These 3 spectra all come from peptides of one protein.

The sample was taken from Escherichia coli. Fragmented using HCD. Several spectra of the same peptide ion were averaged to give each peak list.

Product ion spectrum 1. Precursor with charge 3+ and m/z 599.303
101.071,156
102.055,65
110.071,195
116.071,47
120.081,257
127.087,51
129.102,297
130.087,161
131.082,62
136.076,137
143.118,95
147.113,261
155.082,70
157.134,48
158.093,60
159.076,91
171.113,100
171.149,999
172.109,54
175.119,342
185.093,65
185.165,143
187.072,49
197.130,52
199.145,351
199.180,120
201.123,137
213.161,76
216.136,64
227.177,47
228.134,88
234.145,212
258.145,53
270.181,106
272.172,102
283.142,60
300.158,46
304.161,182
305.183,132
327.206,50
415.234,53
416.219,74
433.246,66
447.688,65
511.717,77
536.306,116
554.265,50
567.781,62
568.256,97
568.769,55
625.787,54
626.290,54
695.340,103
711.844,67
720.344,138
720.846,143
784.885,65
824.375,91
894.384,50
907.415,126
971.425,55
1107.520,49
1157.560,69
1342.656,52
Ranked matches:
  VVASPGQGQQFEIQASK plus a sodium ion in place of a proton (+21.982 Da), site not determined, probability 0.99
Explained peaks:
y1	147.113
y2	234.145
y3	305.183
y10	1157.560
y13++	720.344
b2	199.145
b3	270.181
y1-H2O	129.102
y1-NH3	130.087
y2-H2O	216.136
y4-H2O	415.234
y4-NH3	416.219
a2	171.149
int PG-CO	127.087
int AS-CO	131.082
int VA-CO	143.118
int PG	155.082
int AS	159.076
int VA	171.113
int SP	185.093
int VAS	258.145
int PGQ	283.142
immonium Q	101.071
immonium F	120.081
y13++ isotope	720.846

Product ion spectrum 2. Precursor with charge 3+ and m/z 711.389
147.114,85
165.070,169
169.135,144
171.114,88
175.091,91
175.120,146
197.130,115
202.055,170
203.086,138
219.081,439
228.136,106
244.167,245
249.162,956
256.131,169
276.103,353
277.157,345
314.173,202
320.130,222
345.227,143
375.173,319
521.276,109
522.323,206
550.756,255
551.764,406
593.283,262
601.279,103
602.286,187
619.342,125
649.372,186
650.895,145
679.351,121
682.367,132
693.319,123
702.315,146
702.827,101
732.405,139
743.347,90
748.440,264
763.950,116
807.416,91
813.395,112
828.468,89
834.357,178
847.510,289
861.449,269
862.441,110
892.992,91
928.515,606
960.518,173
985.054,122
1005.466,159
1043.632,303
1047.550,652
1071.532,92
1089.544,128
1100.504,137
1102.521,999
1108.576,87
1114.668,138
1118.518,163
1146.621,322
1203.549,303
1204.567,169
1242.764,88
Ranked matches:
  YLAEEHFKAPVVVKNYPK, probability 0.99
Explained peaks:
y1	147.114
y2	244.167
y4	521.276
y5	649.372
y6	748.440
y7	847.510
y9	1043.632
y9++	522.323
y10	1114.668
y11	1242.764
y13++	763.950
y14++	828.468
y15++	892.992
y16++	928.515
y16+++	619.342
y17++	985.054
b2	277.157
b6	743.347
b9	1089.544
b9-H2O	1071.532
a2	249.162
int LAE	314.173
int NYP	375.173

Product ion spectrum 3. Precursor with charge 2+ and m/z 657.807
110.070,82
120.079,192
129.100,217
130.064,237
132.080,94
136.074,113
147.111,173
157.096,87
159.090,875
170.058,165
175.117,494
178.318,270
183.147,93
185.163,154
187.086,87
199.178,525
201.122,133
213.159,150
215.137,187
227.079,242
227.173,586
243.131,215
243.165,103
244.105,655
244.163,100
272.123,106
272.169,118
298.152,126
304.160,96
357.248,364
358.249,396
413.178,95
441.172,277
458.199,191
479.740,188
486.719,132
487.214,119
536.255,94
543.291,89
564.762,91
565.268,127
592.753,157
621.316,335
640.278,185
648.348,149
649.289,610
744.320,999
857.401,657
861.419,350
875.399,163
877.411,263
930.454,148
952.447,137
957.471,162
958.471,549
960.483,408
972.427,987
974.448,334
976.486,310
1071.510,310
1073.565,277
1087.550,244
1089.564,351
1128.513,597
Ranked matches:
  WGVDLSSEHER, probability 0.99
Explained peaks:
y1	175.117
y2	304.160
y6	744.320
y7	857.401
y8	972.427
y8++	486.719
y9	1071.510
y9++	536.255
y10	1128.513
y10++	564.762
b2	244.105
b4	458.199
precursor-NH3++	649.289
int GV-CO	129.100
int GV	157.096
int LS	201.122
int GVD	272.123
int SSEH	441.172
immonium H	110.070
immonium W	159.090
y8++ isotope	487.214
y10++ isotope	565.268

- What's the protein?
  Asparagine--tRNA ligase (asnS, P0A8M0).

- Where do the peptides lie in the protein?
  VVASPGQGQQFEIQASK (80-96), WGVDLSSEHER (333-343), YLAEEHFKAPVVVKNYPK (344-361).

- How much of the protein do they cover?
  The peptides cover 46 of the 466 residues, i.e. 10%.